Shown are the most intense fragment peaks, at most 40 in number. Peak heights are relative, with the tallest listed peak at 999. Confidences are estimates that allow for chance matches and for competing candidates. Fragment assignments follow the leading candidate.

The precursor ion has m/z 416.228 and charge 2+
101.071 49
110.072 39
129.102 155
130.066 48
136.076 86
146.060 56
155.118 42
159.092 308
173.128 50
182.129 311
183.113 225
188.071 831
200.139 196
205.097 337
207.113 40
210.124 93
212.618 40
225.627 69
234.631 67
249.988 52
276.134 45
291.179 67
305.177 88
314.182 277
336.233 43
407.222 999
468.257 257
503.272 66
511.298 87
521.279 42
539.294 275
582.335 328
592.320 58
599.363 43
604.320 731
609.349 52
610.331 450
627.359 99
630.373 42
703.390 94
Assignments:
  205.097 y1+ +W
  276.134 y2+ +A
  503.272 y4+ +RA
  604.320 y5+ +T
  703.390 y6+ +V
  627.359 b6+
  314.182 b6++
  210.124 b2-H2O+
  468.257 b4-NH3+
  234.631 b4-NH3++
  539.294 b5-NH3+
  609.349 b6-H2O+
  610.331 b6-NH3+
  305.177 b6-H2O++
  101.071 a1+
  200.139 a2+
  599.363 a6+
  407.222 parent-H2O++
  159.092 imm W
Suggested sequence: QVTRAAW
Chance of being right: 99%
Modifications: none
Elemental formula: C37H58N12O10
Monoisotopic mass: 830.4399 Da
Matched intensity: 63%
Backbone bonds with an ion: 5 of 6
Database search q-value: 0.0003
Protein match: Peroxisomal multifunctional enzyme type 2 (HSD17B4, P51659)
Protein positions: 129-135
Organism: Homo sapiens
Observed mass: 830.441 Da

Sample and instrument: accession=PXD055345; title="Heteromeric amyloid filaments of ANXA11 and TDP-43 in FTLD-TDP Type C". Organism: Homo sapiens. Sample conditions: material: prefrontal cortex, sarkosyl-insoluble filament extract; clinical group: FTLD-TDP type C; extract: sarkosyl-insoluble, chymotrypsin digest; fraction: 2. Proteolytic enzyme: chymotrypsin. Spectra were acquired by HCD fragmentation; the instrument was Q Exactive Plus.